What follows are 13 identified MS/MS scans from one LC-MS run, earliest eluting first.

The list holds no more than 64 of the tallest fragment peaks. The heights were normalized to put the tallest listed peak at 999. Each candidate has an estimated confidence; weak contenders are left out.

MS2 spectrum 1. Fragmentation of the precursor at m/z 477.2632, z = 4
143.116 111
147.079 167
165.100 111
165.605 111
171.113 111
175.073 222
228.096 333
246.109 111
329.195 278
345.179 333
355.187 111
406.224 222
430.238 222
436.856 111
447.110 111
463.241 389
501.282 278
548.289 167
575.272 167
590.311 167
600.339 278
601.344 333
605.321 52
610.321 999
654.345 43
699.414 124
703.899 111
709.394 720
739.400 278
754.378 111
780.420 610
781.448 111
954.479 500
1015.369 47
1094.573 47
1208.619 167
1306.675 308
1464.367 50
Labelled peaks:
  329.20 y3
  165.10 y3^2
  430.24 y4
  501.28 y5
  600.34 y6
  699.41 y7
  654.35 y12^2
  1306.68 b11
  780.42 b14-18^2
  345.18 internal KDT
Plausible peptides:
  LKNKDTC(+57.02)PHIVVATPGR, probability 90%
Modified residues: carbamidomethylation on C7 | Elemental formula: C82H140N26O24S | Matched intensity: 30% | Order not fixed by the main ion series: L1-D5, T6-I10, P15-R17

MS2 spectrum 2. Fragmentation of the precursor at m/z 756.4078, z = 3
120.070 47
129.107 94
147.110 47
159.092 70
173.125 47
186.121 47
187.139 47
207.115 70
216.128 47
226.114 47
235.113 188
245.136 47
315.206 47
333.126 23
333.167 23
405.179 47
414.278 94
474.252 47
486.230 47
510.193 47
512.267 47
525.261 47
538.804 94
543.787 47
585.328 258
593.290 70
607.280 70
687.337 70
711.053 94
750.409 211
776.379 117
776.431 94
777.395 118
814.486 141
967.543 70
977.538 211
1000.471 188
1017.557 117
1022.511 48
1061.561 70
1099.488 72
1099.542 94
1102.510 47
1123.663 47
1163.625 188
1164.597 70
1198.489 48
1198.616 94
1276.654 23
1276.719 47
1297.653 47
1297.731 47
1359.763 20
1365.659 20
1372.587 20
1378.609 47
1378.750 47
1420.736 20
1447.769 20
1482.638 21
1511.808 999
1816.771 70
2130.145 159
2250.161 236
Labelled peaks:
  585.33 y5
  814.49 y7
  977.54 y8
  1163.63 y9
  1276.72 y10
  2130.15 y17
  1359.76 y11-18
  543.79 b9-18^2
  750.41 parent-18^3
  159.09 immonium W
Plausible peptides:
  HPLNNKWTLWYTKPQVNK, probability 90%
Modified residues: none | Elemental formula: C107H159N29O26 | Matched intensity: 23% | Order not fixed by the main ion series: P2-T8, T12-K13, P14-K18

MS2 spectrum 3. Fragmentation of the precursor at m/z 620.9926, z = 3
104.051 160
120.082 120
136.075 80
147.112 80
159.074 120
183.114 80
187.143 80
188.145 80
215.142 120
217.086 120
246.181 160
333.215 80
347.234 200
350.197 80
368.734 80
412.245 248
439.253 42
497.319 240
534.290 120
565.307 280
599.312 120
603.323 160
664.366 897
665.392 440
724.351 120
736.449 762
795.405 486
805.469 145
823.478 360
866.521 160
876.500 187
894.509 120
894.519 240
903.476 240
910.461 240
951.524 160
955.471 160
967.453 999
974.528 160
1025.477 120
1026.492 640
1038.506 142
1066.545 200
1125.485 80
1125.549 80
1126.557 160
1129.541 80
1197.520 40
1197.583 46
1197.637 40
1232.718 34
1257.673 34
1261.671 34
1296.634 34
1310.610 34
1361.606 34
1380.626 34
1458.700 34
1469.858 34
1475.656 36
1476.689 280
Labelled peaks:
  147.11 y1
  246.18 y2
  347.23 y3
  565.31 y5
  664.37 y6
  795.41 y7
  967.45 y9
  1038.51 y10
  1125.55 y11
  497.32 b4
  736.45 b7
  368.73 b7^2
  823.48 b8
  412.25 b8^2
  894.52 b9
  951.52 b10
  1066.55 b11
  1197.58 b12
  599.31 b12^2
  805.47 b8-18
  876.50 b9-18
  439.25 b9-17^2
  866.52 a9
  104.05 immonium M
Plausible peptides:
  LNRLPAASAGDMVM(+15.99)ATVK, probability 99%
Modified residues: oxidation on M14 | Elemental formula: C78H137N23O25S2 | Matched intensity: 59% | Order not fixed by the main ion series: L1-L4, P5-A7, M14-A15

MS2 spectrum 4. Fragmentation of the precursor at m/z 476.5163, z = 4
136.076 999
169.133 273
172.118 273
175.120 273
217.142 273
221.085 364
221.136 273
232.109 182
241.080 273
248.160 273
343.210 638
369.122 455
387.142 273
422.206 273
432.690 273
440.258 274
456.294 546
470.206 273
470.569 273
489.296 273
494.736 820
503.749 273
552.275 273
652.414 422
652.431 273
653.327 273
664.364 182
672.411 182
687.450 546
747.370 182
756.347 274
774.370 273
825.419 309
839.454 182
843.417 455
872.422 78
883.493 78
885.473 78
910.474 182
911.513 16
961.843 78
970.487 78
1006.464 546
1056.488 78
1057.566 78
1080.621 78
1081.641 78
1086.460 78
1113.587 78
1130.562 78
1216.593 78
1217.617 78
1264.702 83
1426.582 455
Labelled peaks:
  248.16 y2
  687.45 y6
  843.42 b7
  422.21 b7^2
  1006.46 b8
  503.75 b8^2
  552.28 b9^2
  1216.59 b10
  494.74 b8-18^2
  136.08 immonium Y
Plausible peptides:
  RHSEFVSYPIQLVVTK, probability 90%
Modified residues: none | Elemental formula: C88H139N23O24 | Matched intensity: 32% | Order not fixed by the main ion series: R1-S7, Q11-V14, T15-K16

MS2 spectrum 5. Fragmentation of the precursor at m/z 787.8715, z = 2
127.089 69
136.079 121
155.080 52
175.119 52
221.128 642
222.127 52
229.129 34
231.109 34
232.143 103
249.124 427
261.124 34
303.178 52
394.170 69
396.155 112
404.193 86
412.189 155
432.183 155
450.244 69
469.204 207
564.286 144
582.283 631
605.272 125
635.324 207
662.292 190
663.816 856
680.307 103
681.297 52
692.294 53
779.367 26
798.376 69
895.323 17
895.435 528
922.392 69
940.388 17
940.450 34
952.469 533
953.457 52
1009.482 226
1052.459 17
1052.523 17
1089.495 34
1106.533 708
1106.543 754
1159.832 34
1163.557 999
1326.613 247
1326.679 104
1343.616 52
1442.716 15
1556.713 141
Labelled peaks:
  175.12 y1
  232.14 y2
  303.18 y3
  450.24 y4
  564.29 y5
  635.32 y6
  798.38 y7
  895.44 y8
  952.47 y9
  1009.48 y10
  1106.54 y11
  1163.56 y12
  582.28 y12^2
  1326.61 y13
  663.82 y13^2
  249.12 b2
  412.19 b3
  469.20 b4
  680.31 b7
  1343.62 b13
  1089.50 y11-17
  231.11 b2-18
  394.17 b3-18
  605.27 b6-18
  662.29 b7-18
  922.39 b9-18
  221.13 a2
  779.37 parent-17^2
  155.08 internal GP
  261.12 internal PY
  404.19 internal ANFA
Plausible peptides:
  TFYGPGGPYANFAGR, probability 99%
Modified residues: none | Elemental formula: C74H99N19O20 | Matched intensity: 81% | Order not fixed by the main ion series: T1-F2

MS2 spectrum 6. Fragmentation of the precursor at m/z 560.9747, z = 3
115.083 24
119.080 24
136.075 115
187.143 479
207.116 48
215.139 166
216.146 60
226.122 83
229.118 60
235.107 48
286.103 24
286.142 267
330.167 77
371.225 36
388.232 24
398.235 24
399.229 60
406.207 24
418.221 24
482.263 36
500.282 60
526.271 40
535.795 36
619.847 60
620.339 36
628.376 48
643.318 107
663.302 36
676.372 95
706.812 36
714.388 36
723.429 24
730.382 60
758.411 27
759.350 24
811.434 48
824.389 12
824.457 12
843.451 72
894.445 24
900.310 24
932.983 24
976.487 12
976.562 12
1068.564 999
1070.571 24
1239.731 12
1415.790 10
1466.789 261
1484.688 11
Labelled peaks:
  843.45 y7
  1068.56 y9
  619.85 y11^2
  676.37 y12^2
  1466.79 y13
  215.14 b2
  330.17 b3
  526.27 y9-17^2
  482.26 b5-18
  187.14 a2
  229.12 internal ID
  286.14 internal DLG
Plausible peptides:
  TIDLGIPQLSMHSIR, probability 90%
Modified residues: none | Elemental formula: C73H125N21O22S | Matched intensity: 66% | Order not fixed by the main ion series: T1-I2, G5-I6, P7-Q8, L9-R15

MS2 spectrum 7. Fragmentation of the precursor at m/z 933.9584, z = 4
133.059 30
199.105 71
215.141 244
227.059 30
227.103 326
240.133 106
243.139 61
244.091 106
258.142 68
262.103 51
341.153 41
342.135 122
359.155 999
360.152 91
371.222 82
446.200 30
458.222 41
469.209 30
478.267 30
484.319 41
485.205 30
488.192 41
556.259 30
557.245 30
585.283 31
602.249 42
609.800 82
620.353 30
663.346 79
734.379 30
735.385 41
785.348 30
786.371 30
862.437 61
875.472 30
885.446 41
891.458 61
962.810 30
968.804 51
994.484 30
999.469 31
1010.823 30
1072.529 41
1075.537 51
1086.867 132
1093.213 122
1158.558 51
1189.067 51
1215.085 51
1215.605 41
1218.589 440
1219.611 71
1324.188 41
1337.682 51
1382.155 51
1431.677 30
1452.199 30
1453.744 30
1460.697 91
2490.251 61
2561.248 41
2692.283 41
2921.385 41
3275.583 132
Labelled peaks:
  133.06 y1
  262.10 y2
  359.16 y3
  458.22 y4
  243.14 b2
  2490.25 b23
  2561.25 b24
  1337.68 b25^2
  1452.20 b27^2
  3275.58 b31
  244.09 y2-18
  342.14 y3-17
  891.46 b17-18^2
  215.14 a2
Plausible peptides:
  EILGTAQSVGC(+57.02)RVEGKNPHDIIDAINDGSIDVPEN, probability 90%
Modified residues: carbamidomethylation on C11 | Elemental formula: C156H254N46O58S | Matched intensity: 39% | Order not fixed by the main ion series: E1-I2, L3-D23, N26-D27, G28-D31
Likely co-fragmented peptide: GSLIITASMSGHIVNVPQMQAPYNAAK (3+, m/z 933.48): b3 258.14, y6 663.35, y7 734.38, y8 862.44, y11 1218.59

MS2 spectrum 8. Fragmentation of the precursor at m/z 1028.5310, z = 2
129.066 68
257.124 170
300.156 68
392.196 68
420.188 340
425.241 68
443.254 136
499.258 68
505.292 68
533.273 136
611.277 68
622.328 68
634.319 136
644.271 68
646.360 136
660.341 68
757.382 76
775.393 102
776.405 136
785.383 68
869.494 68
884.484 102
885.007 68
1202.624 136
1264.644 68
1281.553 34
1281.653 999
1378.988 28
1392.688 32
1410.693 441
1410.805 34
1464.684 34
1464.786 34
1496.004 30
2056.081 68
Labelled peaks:
  622.33 y6
  785.38 y7
  1281.65 y12
  1410.69 y13
  129.07 b2
  257.12 b3
  420.19 b4
  533.27 b5
  646.36 b6
  775.39 b7
  1264.64 y12-17
  1392.69 y13-18
  757.38 b7-18
Plausible peptides:
  GAQYILEPNSVVYFGSVGR, probability 90%
Modified residues: none | Elemental formula: C94H142N24O28 | Matched intensity: 63% | Order not fixed by the main ion series: G1-A2, P8-V12, F14-R19

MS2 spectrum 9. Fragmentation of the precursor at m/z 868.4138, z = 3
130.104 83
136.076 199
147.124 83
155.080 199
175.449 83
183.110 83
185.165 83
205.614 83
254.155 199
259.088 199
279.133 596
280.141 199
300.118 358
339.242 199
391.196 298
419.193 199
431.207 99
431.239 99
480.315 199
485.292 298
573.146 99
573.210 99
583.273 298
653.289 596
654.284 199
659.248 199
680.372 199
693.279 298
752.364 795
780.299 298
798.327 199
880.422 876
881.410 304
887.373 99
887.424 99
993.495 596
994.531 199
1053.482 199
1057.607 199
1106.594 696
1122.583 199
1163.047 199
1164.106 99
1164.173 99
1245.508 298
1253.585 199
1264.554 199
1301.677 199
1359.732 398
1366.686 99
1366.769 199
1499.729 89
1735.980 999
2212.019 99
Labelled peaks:
  752.36 y6
  880.42 y7
  993.50 y8
  1106.59 y9
  1359.73 y12
  680.37 y12^2
  653.29 b6
  887.37 b8
  300.12 b3-18
  798.33 b7-18
  136.08 immonium Y
Plausible peptides:
  SETFSTYADNQPGVLIQVYEGER, probability 90%
Modified residues: none | Elemental formula: C114H171N29O41 | Matched intensity: 36% | Order not fixed by the main ion series: S1-T6, Y7-A8, D9-Q11, P12-V14, V18-R23

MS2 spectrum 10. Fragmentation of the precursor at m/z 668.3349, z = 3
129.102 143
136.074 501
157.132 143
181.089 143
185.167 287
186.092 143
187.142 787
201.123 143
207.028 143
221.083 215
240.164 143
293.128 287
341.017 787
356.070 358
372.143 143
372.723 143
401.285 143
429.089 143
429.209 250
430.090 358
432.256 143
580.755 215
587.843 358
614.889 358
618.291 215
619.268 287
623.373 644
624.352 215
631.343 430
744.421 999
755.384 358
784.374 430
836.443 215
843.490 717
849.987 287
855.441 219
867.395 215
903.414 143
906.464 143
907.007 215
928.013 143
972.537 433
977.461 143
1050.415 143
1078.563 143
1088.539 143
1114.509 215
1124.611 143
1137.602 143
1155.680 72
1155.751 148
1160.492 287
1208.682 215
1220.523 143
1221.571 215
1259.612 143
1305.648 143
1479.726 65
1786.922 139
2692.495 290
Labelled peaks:
  401.29 y3
  631.34 y5
  744.42 y6
  372.72 y6^2
  843.49 y7
  972.54 y8
  903.41 b10
  1160.49 b12
  836.44 y16-18^2
Plausible peptides:
  TPDLGGSSSTQEVIDDIIR, probability 90%
Modified residues: none | Elemental formula: C83H139N23O34 | Matched intensity: 22% | Order not fixed by the main ion series: T1-T10, I17-R19

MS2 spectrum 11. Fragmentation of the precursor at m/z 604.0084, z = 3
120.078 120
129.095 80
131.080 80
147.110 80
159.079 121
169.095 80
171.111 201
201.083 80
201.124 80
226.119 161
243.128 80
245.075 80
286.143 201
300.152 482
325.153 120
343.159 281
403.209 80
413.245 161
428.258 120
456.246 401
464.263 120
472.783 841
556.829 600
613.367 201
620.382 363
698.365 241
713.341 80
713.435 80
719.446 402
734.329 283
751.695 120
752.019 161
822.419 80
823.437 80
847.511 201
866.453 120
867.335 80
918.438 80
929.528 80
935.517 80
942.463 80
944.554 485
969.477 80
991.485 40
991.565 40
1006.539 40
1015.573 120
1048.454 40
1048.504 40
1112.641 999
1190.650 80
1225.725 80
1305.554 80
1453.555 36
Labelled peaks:
  147.11 y1
  620.38 y5
  719.45 y6
  847.51 y7
  944.55 y8
  472.78 y8^2
  1112.64 y10
  556.83 y10^2
  1225.73 y11
  613.37 y11^2
  286.14 b3
  343.16 b4
  456.25 b5
  698.37 b7
  866.45 b9
  1190.65 b12
  464.26 y8-17^2
  325.15 b4-18
  171.11 internal LG
  226.12 internal PQ
  120.08 immonium F
Plausible peptides:
  GDLGIEIPAPQVFVVQK, probability 99%
Modified residues: none | Elemental formula: C84H136N20O24 | Matched intensity: 65% | Order not fixed by the main ion series: G1-L3, P8-A9, F13-Q16

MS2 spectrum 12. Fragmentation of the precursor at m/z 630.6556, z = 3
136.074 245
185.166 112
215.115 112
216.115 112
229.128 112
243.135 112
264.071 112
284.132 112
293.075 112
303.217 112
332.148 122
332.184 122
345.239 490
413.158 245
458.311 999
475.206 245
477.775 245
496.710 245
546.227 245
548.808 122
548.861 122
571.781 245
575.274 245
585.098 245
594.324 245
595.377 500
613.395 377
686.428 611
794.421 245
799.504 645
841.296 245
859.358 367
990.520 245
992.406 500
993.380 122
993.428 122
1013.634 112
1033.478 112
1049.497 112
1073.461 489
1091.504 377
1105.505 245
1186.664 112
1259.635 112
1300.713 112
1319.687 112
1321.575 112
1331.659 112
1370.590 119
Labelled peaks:
  458.31 y4
  686.43 y6
  799.50 y7
  1300.71 y12
  992.41 b9
  215.12 y2-17
  859.36 b8-18
  1073.46 b10-18
Plausible peptides:
  VDLM(+15.99)DEGTDVIDILLGR, probability 90%
Modified residues: oxidation on M4 | Elemental formula: C80H136N20O30S | Matched intensity: 33% | Order not fixed by the main ion series: V1-D5, E6-D9, D12-I13, L14-R17

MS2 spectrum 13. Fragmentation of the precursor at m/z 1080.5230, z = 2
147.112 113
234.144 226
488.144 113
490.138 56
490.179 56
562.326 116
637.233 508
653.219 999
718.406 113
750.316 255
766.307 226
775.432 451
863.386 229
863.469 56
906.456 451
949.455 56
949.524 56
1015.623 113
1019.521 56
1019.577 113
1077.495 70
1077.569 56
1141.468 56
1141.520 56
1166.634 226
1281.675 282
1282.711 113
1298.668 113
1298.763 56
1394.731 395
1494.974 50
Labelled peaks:
  147.11 y1
  234.14 y2
  562.33 y6
  718.41 y8
  775.43 y9
  906.46 y10
  1166.63 y12
  1281.68 y13
  1394.73 y14
  653.22 b5
  766.31 b6
  1141.47 b9
  488.14 b4-18
Plausible peptides:
  (+42.01)-M(+15.99)DSNFLIDFLMGGVSAAVSK, probability 99%
Modified residues: acetylation on the N-terminus and oxidation on M1 | Elemental formula: C95H150N22O31S2 | Matched intensity: 65% | Order not fixed by the main ion series: M1-F5, G13-V14, S15-V18

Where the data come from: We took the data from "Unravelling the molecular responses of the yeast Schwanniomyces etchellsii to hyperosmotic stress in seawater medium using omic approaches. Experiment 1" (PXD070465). Schwanniomyces etchellsii was grown in freshwater-based (YPD) or seawater-based (SW-YPD) medium and sampled at different growth stages. Proteomes were compared to find molecular features behind its halotolerance. Recorded for this sample: organism: Schwanniomyces etchellsii; strain: CECT 11406; material: yeast cells. The protease here was trypsin. MS instrument: TripleTOF 6600+.